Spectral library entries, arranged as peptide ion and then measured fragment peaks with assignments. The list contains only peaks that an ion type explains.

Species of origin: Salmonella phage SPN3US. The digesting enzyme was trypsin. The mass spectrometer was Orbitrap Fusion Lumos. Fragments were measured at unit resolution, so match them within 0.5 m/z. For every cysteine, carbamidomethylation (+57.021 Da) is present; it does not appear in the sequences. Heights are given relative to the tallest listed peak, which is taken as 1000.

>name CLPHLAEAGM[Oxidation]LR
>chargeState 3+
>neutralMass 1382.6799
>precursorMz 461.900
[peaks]
133.18=133 [a(1)]
157.15=90 [y(1)-H2O]
175.19=169 [y(1)]
246.20=1000 [a(2)]
274.26=102 [b(2)]
288.30=117 [y(2)]
311.26=86 [b(5)++]
475.35=139 [b(9)++ or y(4)-NH3]
480.28=100 [a(4)]
492.36=195 [y(4)]
507.42=232 [y(9)++]
555.94=198 [y(10)++]
563.32=206 [y(5)]
692.41=190 [y(6) or b(6)]
763.40=249 [y(7)]
876.49=196 [y(8)]
ID confidence: 99%

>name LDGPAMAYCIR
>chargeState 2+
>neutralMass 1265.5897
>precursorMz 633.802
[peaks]
157.16=98 [y(1)-H2O]
175.17=204 [y(1)]
201.24=145 [a(2)]
229.21=150 [b(2)]
270.18=90 [y(2)-H2O]
286.26=99 [b(3)]
288.25=72 [y(2)]
448.28=170 [y(3)]
454.29=78 [b(5)]
491.31=257 [y(8)++]
519.78=74 [y(9)++]
593.38=112 [y(4)-H2O]
611.37=539 [y(4)]
625.11=173 [precursor-H2O++]
682.38=1000 [y(5)]
683.36=91 [y(5) isotope]
813.41=770 [y(6)]
814.38=86 [y(6) isotope]
884.47=433 [y(7)]
981.40=132 [y(8)]
1038.47=270 [y(9)]
1153.54=175 [y(10)]
ID confidence: 99%